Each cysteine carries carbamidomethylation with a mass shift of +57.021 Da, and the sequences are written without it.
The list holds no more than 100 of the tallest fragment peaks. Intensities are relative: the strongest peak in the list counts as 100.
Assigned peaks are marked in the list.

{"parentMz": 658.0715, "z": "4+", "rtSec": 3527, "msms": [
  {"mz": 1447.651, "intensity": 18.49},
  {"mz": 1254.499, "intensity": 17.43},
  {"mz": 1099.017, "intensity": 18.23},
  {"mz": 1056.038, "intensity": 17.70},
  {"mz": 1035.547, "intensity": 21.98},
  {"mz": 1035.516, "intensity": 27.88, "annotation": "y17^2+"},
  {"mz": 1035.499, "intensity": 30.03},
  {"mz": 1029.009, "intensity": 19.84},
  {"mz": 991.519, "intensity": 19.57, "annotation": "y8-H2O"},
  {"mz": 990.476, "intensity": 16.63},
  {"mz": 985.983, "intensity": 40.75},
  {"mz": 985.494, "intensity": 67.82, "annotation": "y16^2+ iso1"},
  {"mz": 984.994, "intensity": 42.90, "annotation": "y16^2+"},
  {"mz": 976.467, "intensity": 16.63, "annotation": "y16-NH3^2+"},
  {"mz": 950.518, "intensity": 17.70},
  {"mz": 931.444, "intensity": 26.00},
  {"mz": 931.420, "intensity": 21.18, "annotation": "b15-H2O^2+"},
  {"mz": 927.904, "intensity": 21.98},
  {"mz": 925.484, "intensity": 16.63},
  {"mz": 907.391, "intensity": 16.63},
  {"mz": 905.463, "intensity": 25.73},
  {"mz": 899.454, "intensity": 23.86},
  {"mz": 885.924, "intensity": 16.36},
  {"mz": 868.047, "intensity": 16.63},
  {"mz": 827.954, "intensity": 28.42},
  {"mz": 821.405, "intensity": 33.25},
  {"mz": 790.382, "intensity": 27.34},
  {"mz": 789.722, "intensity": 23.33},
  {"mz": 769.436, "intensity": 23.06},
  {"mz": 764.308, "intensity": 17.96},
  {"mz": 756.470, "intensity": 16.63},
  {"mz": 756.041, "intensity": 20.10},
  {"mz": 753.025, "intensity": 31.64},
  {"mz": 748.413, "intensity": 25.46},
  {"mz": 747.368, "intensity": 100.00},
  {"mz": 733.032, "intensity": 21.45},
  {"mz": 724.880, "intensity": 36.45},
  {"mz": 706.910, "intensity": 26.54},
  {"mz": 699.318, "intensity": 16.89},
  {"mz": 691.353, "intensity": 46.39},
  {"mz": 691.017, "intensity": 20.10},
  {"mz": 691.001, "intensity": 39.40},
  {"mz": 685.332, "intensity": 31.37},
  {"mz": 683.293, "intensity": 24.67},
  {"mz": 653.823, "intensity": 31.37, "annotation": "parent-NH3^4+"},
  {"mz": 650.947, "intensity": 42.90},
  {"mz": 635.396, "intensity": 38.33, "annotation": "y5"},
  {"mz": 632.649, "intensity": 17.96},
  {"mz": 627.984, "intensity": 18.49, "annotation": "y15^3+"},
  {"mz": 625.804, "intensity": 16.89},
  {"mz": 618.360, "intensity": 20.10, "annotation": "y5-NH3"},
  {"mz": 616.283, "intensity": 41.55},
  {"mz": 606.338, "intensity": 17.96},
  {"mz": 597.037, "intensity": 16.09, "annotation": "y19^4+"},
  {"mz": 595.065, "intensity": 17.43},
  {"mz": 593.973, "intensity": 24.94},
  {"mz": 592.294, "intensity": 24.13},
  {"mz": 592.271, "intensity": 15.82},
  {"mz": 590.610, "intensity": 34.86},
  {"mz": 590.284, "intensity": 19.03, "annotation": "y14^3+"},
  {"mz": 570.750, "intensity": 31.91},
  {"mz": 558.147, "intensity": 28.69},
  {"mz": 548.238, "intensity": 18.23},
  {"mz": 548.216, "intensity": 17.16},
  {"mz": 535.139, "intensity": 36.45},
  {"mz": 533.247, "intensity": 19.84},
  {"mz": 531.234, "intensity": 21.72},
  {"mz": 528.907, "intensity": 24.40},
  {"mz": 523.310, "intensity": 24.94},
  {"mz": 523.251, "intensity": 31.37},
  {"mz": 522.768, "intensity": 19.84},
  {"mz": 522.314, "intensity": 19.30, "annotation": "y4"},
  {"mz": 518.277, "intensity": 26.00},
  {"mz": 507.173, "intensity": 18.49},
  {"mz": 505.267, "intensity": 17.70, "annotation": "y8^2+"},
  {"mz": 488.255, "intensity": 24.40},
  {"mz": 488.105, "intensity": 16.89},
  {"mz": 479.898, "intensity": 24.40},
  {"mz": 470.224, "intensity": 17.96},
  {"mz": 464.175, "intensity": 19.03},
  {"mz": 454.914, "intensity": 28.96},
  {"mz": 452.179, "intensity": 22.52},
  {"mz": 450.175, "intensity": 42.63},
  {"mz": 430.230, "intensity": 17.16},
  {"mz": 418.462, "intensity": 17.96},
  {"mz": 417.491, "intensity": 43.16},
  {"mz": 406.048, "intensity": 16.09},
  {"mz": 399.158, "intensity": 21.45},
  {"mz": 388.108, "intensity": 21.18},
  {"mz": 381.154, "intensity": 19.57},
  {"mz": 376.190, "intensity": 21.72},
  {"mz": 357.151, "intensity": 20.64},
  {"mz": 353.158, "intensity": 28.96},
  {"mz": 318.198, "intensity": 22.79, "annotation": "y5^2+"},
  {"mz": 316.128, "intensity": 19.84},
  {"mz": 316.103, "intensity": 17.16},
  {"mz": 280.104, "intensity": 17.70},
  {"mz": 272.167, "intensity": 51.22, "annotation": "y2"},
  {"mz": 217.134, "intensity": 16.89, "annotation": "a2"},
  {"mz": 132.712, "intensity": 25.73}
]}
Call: LMEWTSLQNMRETCVDLHLPR
Chance of being right: 90%
Also possible: none close
Mods: only the fixed ones
Chemical formula: C112H181N33O34S3
Monoisotopic mass: 2628.2611 Da
Error: -1.6 ppm
Bonds covered: 9 of 20
Taxon: Homo sapiens
Observed mass: 2628.257 Da
Stretches of unproven order: L1-M2, E3-W4, Q8-T13, C14-D16, H18-L19, P20-R21

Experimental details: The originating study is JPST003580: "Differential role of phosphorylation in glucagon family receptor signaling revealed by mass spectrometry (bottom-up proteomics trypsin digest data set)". Organism(s): Homo sapiens. Conditions of this sample: strain: FreeStyle 293-F; material: cells; treatment: glucagon (1-29); dose: 1 µM; time: 10 min. Enzyme used for proteolysis: trypsin.